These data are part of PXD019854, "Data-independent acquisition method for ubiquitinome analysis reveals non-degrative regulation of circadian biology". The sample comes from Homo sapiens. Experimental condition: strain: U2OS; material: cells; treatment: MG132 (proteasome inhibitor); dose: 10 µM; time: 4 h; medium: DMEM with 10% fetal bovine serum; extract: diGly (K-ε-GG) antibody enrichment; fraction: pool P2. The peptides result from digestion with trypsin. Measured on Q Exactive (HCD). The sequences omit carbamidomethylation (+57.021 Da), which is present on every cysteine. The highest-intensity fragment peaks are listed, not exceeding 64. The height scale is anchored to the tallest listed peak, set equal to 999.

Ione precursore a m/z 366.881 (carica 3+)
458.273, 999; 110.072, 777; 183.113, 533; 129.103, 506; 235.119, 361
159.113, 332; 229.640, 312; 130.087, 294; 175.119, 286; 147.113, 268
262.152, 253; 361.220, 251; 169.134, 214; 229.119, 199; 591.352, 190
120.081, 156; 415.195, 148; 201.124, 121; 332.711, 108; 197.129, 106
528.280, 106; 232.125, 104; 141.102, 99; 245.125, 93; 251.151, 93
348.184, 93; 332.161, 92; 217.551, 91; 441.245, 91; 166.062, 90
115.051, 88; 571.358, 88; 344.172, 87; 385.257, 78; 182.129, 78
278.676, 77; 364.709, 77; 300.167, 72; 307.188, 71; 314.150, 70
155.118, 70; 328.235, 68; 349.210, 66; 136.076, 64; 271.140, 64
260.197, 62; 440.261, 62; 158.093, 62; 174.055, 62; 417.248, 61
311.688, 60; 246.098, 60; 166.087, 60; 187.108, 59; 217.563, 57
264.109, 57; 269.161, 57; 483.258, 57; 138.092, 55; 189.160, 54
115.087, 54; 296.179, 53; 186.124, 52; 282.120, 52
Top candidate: LDGK(gg)IPVSR, 99%
Chemical formula: C47H83N15O15; Matched intensity: 32%; Precursor neutral mass: 1097.621 Da; Residues the ladder does not order: L1-D2, G3-K4
Marked peaks:
458.273, 999 y4; 110.072, 777 ?; 183.113, 533 ?; 129.103, 506 ?; 235.119, 361 ?
159.113, 332 ?; 229.640, 312 y4^2; 130.087, 294 ?; 175.119, 286 y1; 147.113, 268 ?
262.152, 253 y2; 361.220, 251 y3; 169.134, 214 ?; 229.119, 199 b2; 591.352, 190 ?
120.081, 156 ?; 415.195, 148 internal DGK(gg); 201.124, 121 a2; 332.711, 108 ?; 197.129, 106 ?
528.280, 106 b4; 232.125, 104 ?; 141.102, 99 ?; 245.125, 93 y2-NH3; 251.151, 93 ?
348.184, 93 ?; 332.161, 92 ?; 217.551, 91 ?; 441.245, 91 y4-NH3; 166.062, 90 ?
115.051, 88 ?; 571.358, 88 y5; 344.172, 87 ?; 385.257, 78 ?; 182.129, 78 ?
278.676, 77 ?; 364.709, 77 ?; 300.167, 72 ?; 307.188, 71 ?; 314.150, 70 ?
155.118, 70 ?; 328.235, 68 ?; 349.210, 66 ?; 136.076, 64 ?; 271.140, 64 ?
260.197, 62 ?; 440.261, 62 y4-H2O; 158.093, 62 y1-NH3; 174.055, 62 ?; 417.248, 61 ?
311.688, 60 ?; 246.098, 60 ?; 166.087, 60 ?; 187.108, 59 ?; 217.563, 57 ?
264.109, 57 ?; 269.161, 57 ?; 483.258, 57 ?; 138.092, 55 ?; 189.160, 54 ?
115.087, 54 ?; 296.179, 53 ?; 186.124, 52 ?; 282.120, 52 ?